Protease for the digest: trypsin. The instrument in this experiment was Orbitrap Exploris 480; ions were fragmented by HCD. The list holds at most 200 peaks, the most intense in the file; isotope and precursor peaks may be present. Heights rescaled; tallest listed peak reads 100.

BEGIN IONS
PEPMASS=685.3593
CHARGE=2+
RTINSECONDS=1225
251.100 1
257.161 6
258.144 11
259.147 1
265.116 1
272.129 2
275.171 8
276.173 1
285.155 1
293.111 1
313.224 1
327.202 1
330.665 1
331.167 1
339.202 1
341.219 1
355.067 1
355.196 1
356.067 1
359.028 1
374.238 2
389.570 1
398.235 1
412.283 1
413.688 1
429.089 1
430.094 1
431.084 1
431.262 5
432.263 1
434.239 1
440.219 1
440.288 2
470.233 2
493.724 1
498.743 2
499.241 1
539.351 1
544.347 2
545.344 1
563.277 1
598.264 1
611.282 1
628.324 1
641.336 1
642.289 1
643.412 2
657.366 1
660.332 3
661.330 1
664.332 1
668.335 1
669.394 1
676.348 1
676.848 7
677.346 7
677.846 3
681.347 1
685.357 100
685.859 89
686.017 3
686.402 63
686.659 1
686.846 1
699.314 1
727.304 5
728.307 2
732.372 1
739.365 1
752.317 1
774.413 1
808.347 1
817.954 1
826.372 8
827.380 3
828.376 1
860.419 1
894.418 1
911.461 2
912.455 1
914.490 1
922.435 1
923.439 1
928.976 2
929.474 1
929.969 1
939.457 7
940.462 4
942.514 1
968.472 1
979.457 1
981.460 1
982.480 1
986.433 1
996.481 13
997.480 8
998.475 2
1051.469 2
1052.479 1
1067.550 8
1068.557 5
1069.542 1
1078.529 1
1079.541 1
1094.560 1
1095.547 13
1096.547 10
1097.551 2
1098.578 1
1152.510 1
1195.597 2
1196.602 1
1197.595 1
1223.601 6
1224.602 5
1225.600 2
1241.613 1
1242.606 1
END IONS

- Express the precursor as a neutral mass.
  With 1.00728 as the proton mass, (m/z − 1.00728) × 2 = 1368.704 Da.

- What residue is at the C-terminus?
  Residue: lysine (K).

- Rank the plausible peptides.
  RDYYEVLGVQK
Conf.: very high

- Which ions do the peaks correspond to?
  y2-H2O 257.161; y2-NH3 258.144; y2-NH3 isotope 259.147; int(YE-CO) 265.116; y2 275.171; y2 isotope 276.173; int(GVQ) 285.155; int(YE) 293.111; y3 374.238; b6^2 413.688; y4 431.262; y4 isotope 432.263; b7^2 470.233; b8^2 498.743; b8^2 isotope 499.241; y5 544.347; b4 598.264; y6 643.412; parent-H2O^2 676.348; parent-NH3^2 676.848; parent-NH3^2 isotope 677.346; parent-NH3^2 2nd isotope 677.846; parent^2 685.357; parent^2 isotope 685.859; a5 699.314; b5 727.304; b5 isotope 728.307; b6 826.372; b6 isotope 827.380; b6 2nd isotope 828.376; a7 911.461; b7-NH3 922.435; b7-NH3 isotope 923.439; b7 939.457; b7 isotope 940.462; b8-NH3 979.457; b8 996.481; b8 isotope 997.480; b8 2nd isotope 998.475; a9 1067.550; a9 isotope 1068.557; b9-NH3 1078.529; b9-NH3 isotope 1079.541; b9 1095.547; b9 isotope 1096.547; b9 2nd isotope 1097.551; y9 1098.578; y10-H2O 1195.597; y10-H2O isotope 1196.602; y10-H2O 2nd isotope 1197.595; b10 1223.601; b10 isotope 1224.602; b10 2nd isotope 1225.600

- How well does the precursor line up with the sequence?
  The calculated m/z equals 685.3592; accordingly, the error equals +0.2 ppm.

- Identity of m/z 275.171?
  The ion at m/z 275.171 is y2, corresponding to the last 2 residues (QK), charge 1+.

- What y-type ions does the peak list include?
  y2, y3, y4, y5, y6 and y9.